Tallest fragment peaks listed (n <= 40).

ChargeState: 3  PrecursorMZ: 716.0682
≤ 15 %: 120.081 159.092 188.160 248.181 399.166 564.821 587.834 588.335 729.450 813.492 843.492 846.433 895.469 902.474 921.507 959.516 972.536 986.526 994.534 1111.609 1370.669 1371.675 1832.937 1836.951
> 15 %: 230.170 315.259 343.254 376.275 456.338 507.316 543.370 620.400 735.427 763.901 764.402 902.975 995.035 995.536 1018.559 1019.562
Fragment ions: y1+ (376.275), y2+ (507.316), y3+ (620.400), y4+ (735.427), y5+ (921.507), y6+ (1018.559), y7++ (587.834), y12++ (902.474), b1+ (343.254), b2+ (456.338), b3+ (543.370), b4+ (729.450), b5+ (843.492), b6+ (972.536), b7++ (564.821), b10++ (763.901), b7-NH3+ (1111.609), a1+ (315.259), int(PWD) (399.166), imm W (159.092), tag ion (230.170), y7++ isotope (588.335), b10++ isotope (764.402), y6+ isotope (1019.562)
Peptide: [TMT6plex]-ILSWNERPWDIMK[TMT6plex]
Confidence: 99%
Also possible: -
Modifications: a TMT 6/10/11-plex tag on the N-terminus and a TMT 6/10/11-plex tag on K13; Monoisotopic mass: 2145.1811 Da; Share of listed intensity explained: 70%; Bond coverage: 12 of 12; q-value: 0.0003; Observed mass: 2145.183 Da

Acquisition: The sample material stems from Drosophila melanogaster. Peptides were produced with trypsin as the protease. Instrument: Orbitrap Fusion, HCD.